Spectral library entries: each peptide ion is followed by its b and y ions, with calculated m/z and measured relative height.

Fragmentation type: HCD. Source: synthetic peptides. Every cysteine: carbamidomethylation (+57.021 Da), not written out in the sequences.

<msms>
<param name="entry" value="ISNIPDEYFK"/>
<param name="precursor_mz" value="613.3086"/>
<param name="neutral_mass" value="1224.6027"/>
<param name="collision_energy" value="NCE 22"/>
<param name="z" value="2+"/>
<productMz>147.113 201.123 294.181 315.166 399.687 428.250 457.245 513.251 556.767 586.287 701.314 798.367 911.451 1025.494 1112.526</productMz>
<rel_int>1 11 1 32 1 23 1 1 2 2 2 100 7 15 12</rel_int>
<annotation>"y1" "b2" "y2" "b3" "y6²⁺" "b4" "y3" "y8²⁺" "y9²⁺" "y4" "y5" "y6" "y7" "y8" "y9"</annotation>
</msms>

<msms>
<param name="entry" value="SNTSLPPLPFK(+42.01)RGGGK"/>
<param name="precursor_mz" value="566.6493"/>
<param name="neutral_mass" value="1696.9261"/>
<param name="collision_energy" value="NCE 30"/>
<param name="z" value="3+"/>
<productMz>147.113 202.082 303.130 318.177 444.756 501.298 549.825 598.351 654.893 698.409 748.933 888.505 1098.642 1195.695</productMz>
<rel_int>1 8 2 2 7 1 7 100 6 5 8 10 5 2</rel_int>
<annotation>"y1" "b2" "b3" "y4" "y8²⁺" "y9²⁺" "y10²⁺" "y11²⁺" "y12²⁺" "y13²⁺" "y14²⁺" "y8" "y10" "y11"</annotation>
</msms>

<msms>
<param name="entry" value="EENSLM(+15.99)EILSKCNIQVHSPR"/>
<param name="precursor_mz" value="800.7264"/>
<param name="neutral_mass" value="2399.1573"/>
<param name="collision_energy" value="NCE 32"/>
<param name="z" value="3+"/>
<productMz>175.119 248.635 259.092 272.172 359.204 373.135 460.167 496.263 555.777 595.331 619.825 663.341 719.883 723.390 776.425 836.474 840.946 914.464 950.517 971.006 1014.522 1071.543 1110.547 1238.642 1325.674 1438.758</productMz>
<rel_int>22 16 33 38 76 13 13 93 16 62 22 58 100 82 49 22 69 100 44 24 38 38 60 11 33 20</rel_int>
<annotation>"y1" "y4²⁺" "b2" "y2" "y3" "b3" "b4" "y4" "y9²⁺" "y5" "y10²⁺" "y11²⁺" "y12²⁺" "y6" "y13²⁺" "y7" "y14²⁺" "y15²⁺" "y8" "y16²⁺" "y17²⁺" "y18²⁺" "y9" "y10" "y11" "y12"</annotation>
</msms>

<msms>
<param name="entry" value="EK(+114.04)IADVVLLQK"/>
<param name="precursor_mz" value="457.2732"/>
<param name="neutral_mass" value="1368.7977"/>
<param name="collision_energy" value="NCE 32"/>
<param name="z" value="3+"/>
<productMz>147.113 251.173 275.171 300.708 372.188 388.255 485.272 501.340 600.408 671.336 699.476 770.404 869.473</productMz>
<rel_int>37 6 29 4 16 50 10 100 44 30 6 40 9</rel_int>
<annotation>"y1" "y4²⁺" "y2" "y5²⁺" "b2" "y3" "b3" "y4" "y5" "b5" "y6" "b6" "b7"</annotation>
</msms>

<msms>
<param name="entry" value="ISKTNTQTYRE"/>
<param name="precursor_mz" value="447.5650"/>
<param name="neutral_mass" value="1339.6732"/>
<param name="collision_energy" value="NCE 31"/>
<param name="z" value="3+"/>
<productMz>148.060 201.123 304.162 467.225 568.273 614.302 696.331 797.379 911.422 1012.469</productMz>
<rel_int>21 8 7 21 74 100 25 10 16 43</rel_int>
<annotation>"y1" "b2" "y2" "y3" "y4" "y10²⁺" "y5" "y6" "y7" "y8"</annotation>
</msms>

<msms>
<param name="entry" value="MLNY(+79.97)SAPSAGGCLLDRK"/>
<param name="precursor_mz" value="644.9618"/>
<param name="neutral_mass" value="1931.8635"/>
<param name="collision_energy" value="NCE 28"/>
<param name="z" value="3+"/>
<productMz>147.113 245.132 303.214 322.708 359.175 402.723 418.241 431.234 459.745 495.263 531.325 538.779 587.306 602.204 622.824 644.409 666.340 760.274 787.855 804.440 844.877 861.461 901.419 918.483 989.520 1076.552 1173.604</productMz>
<rel_int>7 26 26 2 12 4 11 6 14 9 15 3 85 13 26 11 36 15 33 3 100 9 22 30 11 10 33</rel_int>
<annotation>"y1" "b2" "y2" "y5²⁺" "b3" "y6²⁺" "y3" "y7²⁺" "y8²⁺" "y9²⁺" "y4" "y10²⁺" "y11²⁺" "b4" "y12²⁺" "y5" "y13²⁺" "b6" "y14²⁺" "y6" "y15²⁺" "y7" "y16²⁺" "y8" "y9" "y10" "y11"</annotation>
</msms>

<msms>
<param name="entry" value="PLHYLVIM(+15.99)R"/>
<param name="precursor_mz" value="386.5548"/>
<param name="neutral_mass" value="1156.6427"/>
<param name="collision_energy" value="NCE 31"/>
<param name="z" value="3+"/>
<productMz>174.605 175.119 211.144 218.123 256.137 267.657 312.679 322.154 348.203 362.213 435.238 474.260 511.266 530.802 534.307 624.350 647.391 723.419 810.454</productMz>
<rel_int>2 35 2 5 11 2 7 28 100 1 72 5 60 1 45 27 9 6 6</rel_int>
<annotation>"b3²⁺" "y1" "b2" "y3²⁺" "b4²⁺" "y4²⁺" "b5²⁺" "y2" "b3" "b6²⁺" "y3" "y7²⁺" "b4" "y8²⁺" "y4" "b5" "y5" "b6" "y6"</annotation>
</msms>